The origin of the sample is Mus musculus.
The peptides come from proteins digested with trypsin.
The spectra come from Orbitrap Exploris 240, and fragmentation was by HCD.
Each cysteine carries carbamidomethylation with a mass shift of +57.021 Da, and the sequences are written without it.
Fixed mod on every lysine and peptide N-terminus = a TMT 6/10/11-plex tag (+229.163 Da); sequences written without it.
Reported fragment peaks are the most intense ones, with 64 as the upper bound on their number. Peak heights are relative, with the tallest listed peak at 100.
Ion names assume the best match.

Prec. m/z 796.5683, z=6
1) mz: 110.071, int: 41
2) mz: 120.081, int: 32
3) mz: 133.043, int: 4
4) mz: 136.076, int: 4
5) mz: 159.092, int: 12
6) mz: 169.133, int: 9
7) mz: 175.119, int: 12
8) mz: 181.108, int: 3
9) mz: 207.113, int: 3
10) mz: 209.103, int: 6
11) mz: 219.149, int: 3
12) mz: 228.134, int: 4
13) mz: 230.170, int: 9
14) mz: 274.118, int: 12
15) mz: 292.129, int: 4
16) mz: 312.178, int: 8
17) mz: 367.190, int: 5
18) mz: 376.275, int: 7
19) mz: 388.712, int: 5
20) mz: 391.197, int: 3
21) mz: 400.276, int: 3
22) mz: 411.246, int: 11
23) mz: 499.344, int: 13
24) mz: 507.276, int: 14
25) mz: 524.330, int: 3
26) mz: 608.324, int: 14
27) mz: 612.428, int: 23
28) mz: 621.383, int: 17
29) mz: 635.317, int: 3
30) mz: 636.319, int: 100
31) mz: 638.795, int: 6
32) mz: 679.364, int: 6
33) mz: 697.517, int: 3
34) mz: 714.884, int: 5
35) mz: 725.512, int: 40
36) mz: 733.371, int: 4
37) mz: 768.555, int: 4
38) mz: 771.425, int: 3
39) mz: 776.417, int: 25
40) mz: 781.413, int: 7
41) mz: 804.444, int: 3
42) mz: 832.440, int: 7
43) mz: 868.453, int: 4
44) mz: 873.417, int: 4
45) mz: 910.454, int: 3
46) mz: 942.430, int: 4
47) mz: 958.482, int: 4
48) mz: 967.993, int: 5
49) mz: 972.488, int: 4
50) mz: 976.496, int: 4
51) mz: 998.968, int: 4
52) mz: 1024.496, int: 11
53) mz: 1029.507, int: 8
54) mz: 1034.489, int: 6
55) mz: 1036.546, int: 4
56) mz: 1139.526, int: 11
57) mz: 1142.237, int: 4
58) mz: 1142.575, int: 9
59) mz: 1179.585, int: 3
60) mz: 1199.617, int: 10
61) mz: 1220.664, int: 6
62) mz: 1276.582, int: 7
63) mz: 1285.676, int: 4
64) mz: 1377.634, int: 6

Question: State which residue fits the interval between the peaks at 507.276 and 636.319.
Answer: The observed gap, 129.043, agrees with the residue mass of glutamate (E), 129.043.

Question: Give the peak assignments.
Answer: 110.071: imm. H, 120.081: imm. F, 133.043: imm. C(cam), 136.076: imm. Y, 175.119: y1, 181.108: int. AH-CO, 209.103: int. AH, 228.134: int. VQ, 230.170: intact tag, 274.118: int. GSF-H2O, 292.129: int. GSF, 312.178: y2, 391.197: int. VGSF, 411.246: y3, 507.276: b3, 524.330: y4, 608.324: a4, 621.383: y5, 636.319: b4, 638.795: y10++, 733.371: b5, 781.413: y6, 804.444: a6, 832.440: b6, 910.454: y7, 942.430: y15++, 958.482: b8-H2O, 976.496: b8, 998.968: y16++, 1024.496: y8, 1034.489: y17++, 1139.526: y9, 1142.237: y29+++, 1142.575: y29+++ iso1, 1276.582: y10, 1285.676: b22++, 1377.634: y11

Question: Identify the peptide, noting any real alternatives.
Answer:
1. YGGEPVGSFVQPCLRPLMPAIAHALFMDITHDNECPIVHR [very strong]